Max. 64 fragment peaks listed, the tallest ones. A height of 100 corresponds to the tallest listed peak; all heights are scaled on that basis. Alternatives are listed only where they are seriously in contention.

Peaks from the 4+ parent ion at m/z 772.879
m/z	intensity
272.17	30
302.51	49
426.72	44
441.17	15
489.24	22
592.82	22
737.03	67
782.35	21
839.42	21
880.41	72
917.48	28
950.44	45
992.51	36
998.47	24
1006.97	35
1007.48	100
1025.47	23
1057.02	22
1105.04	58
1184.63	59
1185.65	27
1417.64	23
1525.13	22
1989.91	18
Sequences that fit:
* VHKEDDGVPVIC(cys)QVEHPAVTGNLQTQR (0.40)
Neutral mass: 3087.487 Da
Peak assignments:
- b9++, 489.24
- y11++, 592.82
- y19+++, 737.03
- y15++, 839.42
- b8, 880.41
- y8, 917.48
- y16++, 950.44
- y17-NH3++, 998.47
- y17++, 1006.97
- y19++, 1105.04
- y11, 1184.63

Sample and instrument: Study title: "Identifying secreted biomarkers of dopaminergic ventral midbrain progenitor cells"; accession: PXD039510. The material is from Homo sapiens. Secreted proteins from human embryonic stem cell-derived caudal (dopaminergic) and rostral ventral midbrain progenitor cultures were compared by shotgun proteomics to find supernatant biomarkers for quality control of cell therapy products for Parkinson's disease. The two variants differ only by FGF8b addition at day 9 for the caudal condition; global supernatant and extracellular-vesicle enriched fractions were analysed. Sample details: method: label-free LC-MS/MS, Q Exactive HF-X. Digestion: trypsin. Ion dissociation was performed by HCD.